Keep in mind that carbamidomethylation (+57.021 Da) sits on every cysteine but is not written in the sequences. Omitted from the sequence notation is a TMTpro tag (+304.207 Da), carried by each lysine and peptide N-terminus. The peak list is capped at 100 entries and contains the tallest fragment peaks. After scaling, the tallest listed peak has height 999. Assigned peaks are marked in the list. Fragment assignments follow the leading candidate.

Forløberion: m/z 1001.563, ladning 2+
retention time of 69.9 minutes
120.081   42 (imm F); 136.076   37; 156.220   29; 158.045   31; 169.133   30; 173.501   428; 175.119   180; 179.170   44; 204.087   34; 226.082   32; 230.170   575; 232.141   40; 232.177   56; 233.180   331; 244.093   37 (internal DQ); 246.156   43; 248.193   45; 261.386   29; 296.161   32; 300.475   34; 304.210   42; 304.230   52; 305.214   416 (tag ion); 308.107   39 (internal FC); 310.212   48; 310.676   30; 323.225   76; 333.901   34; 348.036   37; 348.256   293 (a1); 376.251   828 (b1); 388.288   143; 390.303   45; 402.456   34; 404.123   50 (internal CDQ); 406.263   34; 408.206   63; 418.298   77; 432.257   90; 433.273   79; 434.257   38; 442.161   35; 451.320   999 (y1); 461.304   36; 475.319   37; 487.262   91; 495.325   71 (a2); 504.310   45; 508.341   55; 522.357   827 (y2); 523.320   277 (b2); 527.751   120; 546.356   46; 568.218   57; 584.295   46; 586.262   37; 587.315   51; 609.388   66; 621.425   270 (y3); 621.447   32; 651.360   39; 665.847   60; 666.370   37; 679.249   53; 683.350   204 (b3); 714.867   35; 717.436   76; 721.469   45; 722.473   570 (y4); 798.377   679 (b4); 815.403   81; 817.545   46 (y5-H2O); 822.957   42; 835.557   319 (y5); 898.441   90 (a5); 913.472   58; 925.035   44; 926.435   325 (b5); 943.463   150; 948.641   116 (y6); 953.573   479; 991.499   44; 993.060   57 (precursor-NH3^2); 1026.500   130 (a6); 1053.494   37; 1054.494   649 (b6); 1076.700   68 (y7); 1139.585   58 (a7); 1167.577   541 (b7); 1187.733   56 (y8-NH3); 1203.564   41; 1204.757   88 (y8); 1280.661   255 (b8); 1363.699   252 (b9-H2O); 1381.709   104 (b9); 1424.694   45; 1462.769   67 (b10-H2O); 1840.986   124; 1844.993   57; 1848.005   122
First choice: AFCDQQLLTVAK (very strong)
Elemental formula: C77[13C]14H150N18[15N]4O25S | Matched intensity: 62% | Bond coverage: 11 of 11 | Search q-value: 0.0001 | Species: Rattus norvegicus | Observed mass: 2001.111 Da | Stretches of unproven order: none

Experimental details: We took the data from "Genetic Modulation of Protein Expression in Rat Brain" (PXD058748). Sample species: Rattus norvegicus. Digestion: trypsin. Setup: Orbitrap Fusion, HCD.